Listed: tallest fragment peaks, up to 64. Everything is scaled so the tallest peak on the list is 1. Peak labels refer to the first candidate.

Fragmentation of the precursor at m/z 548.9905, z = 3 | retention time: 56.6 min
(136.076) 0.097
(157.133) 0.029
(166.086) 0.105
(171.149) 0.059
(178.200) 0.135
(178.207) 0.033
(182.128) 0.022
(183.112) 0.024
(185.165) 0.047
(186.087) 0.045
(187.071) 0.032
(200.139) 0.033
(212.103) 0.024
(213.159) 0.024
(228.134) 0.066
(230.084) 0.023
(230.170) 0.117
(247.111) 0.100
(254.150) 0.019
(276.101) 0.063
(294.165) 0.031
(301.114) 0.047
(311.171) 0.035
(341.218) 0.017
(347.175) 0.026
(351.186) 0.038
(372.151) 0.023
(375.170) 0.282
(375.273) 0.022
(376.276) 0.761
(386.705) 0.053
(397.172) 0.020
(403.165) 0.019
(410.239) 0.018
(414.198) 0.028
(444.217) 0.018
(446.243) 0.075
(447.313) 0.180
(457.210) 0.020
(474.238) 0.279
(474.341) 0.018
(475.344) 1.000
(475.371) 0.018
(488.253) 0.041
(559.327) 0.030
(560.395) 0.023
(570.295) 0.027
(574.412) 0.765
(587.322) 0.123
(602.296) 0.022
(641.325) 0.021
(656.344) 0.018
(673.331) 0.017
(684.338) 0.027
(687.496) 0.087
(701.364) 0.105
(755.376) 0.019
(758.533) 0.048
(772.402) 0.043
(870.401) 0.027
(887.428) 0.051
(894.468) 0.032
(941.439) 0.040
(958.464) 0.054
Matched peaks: y1 at 376.276 | y2 at 475.344 | y3 at 574.412 | y4 at 687.496 | y5 at 758.533 | b2 at 247.111 | b3 at 375.170 | b4 at 474.238 | b5 at 587.322 | b6 at 701.364 | b7 at 772.402 | b8 at 887.428 | b9 at 958.464 | b2-64 at 183.112 | b3-64 at 311.171 | b4-64 at 410.239 | b4-17 at 457.210 | b5-17 at 570.295 | b6-17 at 684.338 | b7-17 at 755.376 | b8-17 at 870.401 | b9-64 at 894.468 | b9-17 at 941.439 | a3 at 347.175 | a4 at 446.243 | a5 at 559.327 | internal-VL-28 at 185.165 | internal-NA at 186.087 | internal-AD at 187.071 | internal-QV-28 at 200.139 | internal-VL at 213.159 | internal-QV at 228.134 | internal-M(ox)Q at 276.101 | internal-NAD at 301.114 | internal-QVL at 341.218 | internal-NADA at 372.151 | internal-LNAD at 414.198 | internal-M(ox)QVL at 488.253 | intact tag at 230.170
Candidate: VM(ox)QVLNADAIVVK(tmt)
Confidence: confident
Other possibilities: none
Modified residues: oxidation on M2 and a TMT 6/10/11-plex tag on K13
Precursor error: +0.8 ppm
Share of listed intensity explained: 81%
Bond coverage: 11 of 12
Source protein: Staphylococcal nuclease domain-containing protein 1 (Snd1, Q78PY7)
Protein positions: 347-359
Organism: Mus musculus
Neutral mass: 1643.950 Da
Residues whose order the peaks leave open: V1-M2

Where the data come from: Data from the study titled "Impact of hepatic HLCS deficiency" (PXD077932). Organism(s): Mus musculus. Sample conditions: run type: fraction series; material: liver; genotype: Hlcs floxed; time: 24 h fasted; tmt mix: eGFP-injected control and iCre-injected Hlcs liver knockout; fraction: 13. Protein cleavage by trypsin. Acquisition: HCD on Orbitrap Fusion Lumos.